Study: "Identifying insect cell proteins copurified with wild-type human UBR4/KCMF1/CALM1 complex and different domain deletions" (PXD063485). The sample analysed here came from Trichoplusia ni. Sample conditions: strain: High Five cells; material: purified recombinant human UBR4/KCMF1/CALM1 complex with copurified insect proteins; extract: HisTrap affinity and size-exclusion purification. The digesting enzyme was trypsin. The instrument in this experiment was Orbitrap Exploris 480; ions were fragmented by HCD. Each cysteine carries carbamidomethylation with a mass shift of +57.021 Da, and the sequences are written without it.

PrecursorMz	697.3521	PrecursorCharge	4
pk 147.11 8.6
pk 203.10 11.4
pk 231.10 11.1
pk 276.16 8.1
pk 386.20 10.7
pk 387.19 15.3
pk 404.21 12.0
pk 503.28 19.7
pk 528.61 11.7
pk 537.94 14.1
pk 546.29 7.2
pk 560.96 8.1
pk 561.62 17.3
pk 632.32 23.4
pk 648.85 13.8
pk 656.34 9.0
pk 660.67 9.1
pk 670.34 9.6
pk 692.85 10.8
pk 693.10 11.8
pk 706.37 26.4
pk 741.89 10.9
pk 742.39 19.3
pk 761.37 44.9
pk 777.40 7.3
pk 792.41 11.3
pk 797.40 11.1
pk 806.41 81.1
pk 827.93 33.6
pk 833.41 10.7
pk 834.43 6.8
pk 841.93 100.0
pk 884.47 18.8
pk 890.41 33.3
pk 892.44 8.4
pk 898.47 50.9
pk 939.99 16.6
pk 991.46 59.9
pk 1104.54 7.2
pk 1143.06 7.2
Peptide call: IQREEQRKIDDAEALTEEEVQEK (confident, 99%)
Mods: none
Elemental formula: C115H192N34O46
Calculated monoisotopic mass: 2785.3730 Da
Share of listed intensity explained: 83%
Bond coverage: 14 of 22
Protein's organism: Trichoplusia ni
Precursor neutral mass: 2785.379 Da
Order not fixed by the main ion series: I1-E5, Q6-D10
Identified fragments:
y1: 147.11
internal TE-CO: 203.10
internal TE: 231.10
y2: 276.16
y3-H2O: 386.20
y3-NH3: 387.19
y3: 404.21
y4: 503.28
b13+++: 537.94
b14+++: 561.62
y5: 632.32
b10++: 648.85
b5: 656.34
precursor-H2O++++: 692.85
precursor-NH3++++: 693.10
b11++: 706.37
b12++: 741.89
b12++ 13C: 742.39
y6: 761.37
b13-H2O++: 797.40
b13++: 806.41
b14-NH3++: 833.41
b14++: 841.93
y7: 890.41
b15++: 898.47
b16-H2O++: 939.99
y8: 991.46
y9: 1104.54